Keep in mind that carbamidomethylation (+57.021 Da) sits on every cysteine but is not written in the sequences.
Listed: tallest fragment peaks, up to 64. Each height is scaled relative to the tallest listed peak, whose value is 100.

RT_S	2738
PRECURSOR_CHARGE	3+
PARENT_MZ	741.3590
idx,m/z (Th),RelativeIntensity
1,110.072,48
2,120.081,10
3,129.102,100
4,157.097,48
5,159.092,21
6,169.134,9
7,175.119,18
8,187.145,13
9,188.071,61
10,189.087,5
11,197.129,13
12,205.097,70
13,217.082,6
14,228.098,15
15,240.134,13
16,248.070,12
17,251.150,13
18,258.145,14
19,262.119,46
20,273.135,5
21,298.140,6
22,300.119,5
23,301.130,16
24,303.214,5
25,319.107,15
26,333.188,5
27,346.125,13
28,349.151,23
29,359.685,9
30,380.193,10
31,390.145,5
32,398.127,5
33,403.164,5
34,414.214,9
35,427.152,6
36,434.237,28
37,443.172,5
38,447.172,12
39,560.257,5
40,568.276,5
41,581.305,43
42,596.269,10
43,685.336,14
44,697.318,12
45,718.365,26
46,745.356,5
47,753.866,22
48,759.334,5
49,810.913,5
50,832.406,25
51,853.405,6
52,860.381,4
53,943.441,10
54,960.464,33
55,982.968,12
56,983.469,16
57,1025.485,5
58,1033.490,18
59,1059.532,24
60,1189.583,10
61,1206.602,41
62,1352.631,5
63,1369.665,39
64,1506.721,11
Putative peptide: [Carbamyl]-ITSEELHYFVQNHFTSAR 90%
Modified residues: carbamylation on the N-terminus
Precursor mass error: -0.0 ppm
Explained intensity: 65%
Protein: Cytochrome b-c1 complex subunit 2, mitochondrial (Uqcrc2, Q9DB77)
Position in protein: 200-217
Species: Mus musculus
Observed mass: 2221.055 Da
Residues the ladder does not order: S3-L6, S16-A17
Peak labels:
175.119: y1+
333.188: y3+
434.237: y4+
581.305: y5+
718.365: y6+
359.685: y6++
832.406: y7+
960.464: y8+
1059.532: y9+
1206.602: y10+
1369.665: y11+
685.336: y11++
1506.721: y12+
753.866: y12++
982.968: y16++
1033.490: y17++
157.097: b1+
258.145: b2+
853.405: b7+
943.441: y8-NH3+
1189.583: y10-NH3+
1352.631: y11-NH3+
745.356: y12-NH3++
240.134: b2-H2O+
129.102: a1+
189.087: internal TS
217.082: internal SE
251.150: internal LH
273.135: internal HY-CO
301.130: internal HY
346.125: internal SEE
380.193: internal ELH
414.214: internal LHY
447.172: internal TSEE
110.072: Imm-H
120.081: Imm-F
983.469: y16++ 13C

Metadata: Source species: Mus musculus. Experimental condition: strain: NIH3T3; material: cell lysate; extract: biotinylated 20(S)-hydroxycholesterol probe pulldown. The proteins had been digested by trypsin. Fragmentation technique: HCD.